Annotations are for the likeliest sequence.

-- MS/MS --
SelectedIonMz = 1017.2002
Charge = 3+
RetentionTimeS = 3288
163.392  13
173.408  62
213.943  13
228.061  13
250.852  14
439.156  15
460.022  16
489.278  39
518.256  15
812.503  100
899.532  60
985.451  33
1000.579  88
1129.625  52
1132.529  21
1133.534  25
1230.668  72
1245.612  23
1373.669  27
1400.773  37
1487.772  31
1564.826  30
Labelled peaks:
y(4): 489.278
y(7) +PLL: 812.503
y(8) +S: 899.532
y(9) +T: 1000.579
y(10) +E: 1129.625
y(11) +T: 1230.668
y(13) +GL: 1400.773
b(8): 985.451
b(9) +F: 1132.529
b(10) +I: 1245.612
b(11) +Q: 1373.669
b(9) iso1: 1133.534
Matches:
#1 IQEELGWEFIQIYGLTETSPLLTVNR - good, 90%
Mods: none
Chemical formula: C140H217N33O43
Precursor error: -0.7 ppm
Intensity explained: 72%
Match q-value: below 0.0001
Species: Ferrimicrobium acidiphilum
Order taken from the database: I1-E8, I12-Y13, G14-L15, P20-L22, T23-R26

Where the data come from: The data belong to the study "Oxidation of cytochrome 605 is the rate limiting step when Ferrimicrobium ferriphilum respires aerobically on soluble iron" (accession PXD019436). Source organism: Ferrimicrobium acidiphilum DSM 19497. Sample details: strain: DSM 19497; material: cells. The peptides come from proteins digested with trypsin. For these measurements the instrument was Orbitrap Fusion and fragmentation was done by HCD.